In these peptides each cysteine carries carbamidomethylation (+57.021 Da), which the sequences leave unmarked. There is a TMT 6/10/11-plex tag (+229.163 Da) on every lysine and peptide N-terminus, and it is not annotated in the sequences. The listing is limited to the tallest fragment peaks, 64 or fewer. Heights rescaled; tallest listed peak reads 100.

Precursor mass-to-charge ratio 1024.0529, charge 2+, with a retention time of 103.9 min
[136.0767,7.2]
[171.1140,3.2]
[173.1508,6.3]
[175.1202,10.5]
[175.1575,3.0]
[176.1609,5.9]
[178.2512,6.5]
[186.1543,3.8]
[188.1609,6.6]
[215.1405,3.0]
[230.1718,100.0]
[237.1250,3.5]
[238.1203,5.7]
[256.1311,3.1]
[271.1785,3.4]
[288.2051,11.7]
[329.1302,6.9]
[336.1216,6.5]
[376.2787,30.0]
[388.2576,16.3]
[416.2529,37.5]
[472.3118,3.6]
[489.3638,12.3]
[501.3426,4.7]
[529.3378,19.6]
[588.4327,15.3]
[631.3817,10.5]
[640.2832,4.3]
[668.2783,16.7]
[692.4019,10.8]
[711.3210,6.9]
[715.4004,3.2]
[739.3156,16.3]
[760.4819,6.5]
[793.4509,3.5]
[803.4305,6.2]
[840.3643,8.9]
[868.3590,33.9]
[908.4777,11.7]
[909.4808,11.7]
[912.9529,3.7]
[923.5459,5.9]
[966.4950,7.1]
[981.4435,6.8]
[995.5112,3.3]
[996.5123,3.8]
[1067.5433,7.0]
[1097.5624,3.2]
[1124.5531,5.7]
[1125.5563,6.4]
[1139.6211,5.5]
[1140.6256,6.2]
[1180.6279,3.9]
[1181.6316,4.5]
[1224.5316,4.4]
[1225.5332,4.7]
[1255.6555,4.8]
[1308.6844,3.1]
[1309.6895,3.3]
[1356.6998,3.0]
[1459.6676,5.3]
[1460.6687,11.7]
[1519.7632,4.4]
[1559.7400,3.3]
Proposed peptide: WLYTDSEYGDVIK [confident]
Modifications: only the fixed ones
Formula: C90[13C]8H145N17[15N]2O28
Monoisotopic mass: 2046.0716 Da
Precursor mass error: +9.6 ppm
Bonds covered: 11 of 12
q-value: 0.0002
Protein: ATP-dependent endonuclease of the OLD family-like protein (Dhaf_4449, B8FVQ2)
Location: 89-101
Taxon: Desulfitobacterium hafniense
Assignments: [(376.2787, "y1+"), (489.3638, "y2+"), (588.4327, "y3+"), (760.4819, "y5+"), (923.5459, "y6+"), (1139.6211, "y8+"), (416.2529, "b1+"), (529.3378, "b2+"), (692.4019, "b3+"), (793.4509, "b4+"), (908.4777, "b5+"), (995.5112, "b6+"), (1124.5531, "b7+"), (1459.6676, "b10+"), (388.2576, "a1+"), (501.3426, "a2+"), (336.1216, "internal-YGD"), (136.0767, "immonium Y"), (230.1718, "tag ion"), (909.4808, "b5+ M+1"), (996.5123, "b6+ M+1"), (1125.5563, "b7+ M+1"), (1140.6256, "y8+ M+1")]

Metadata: Species sampled: Desulfitobacterium hafniense DCB-2. Conditions of this sample: strain: DCB-2; material: cells; extract: OFF-Gel peptide fraction; fraction: 01. Proteolytic enzyme: trypsin. Instrument and fragmentation method: Orbitrap Fusion Lumos, HCD.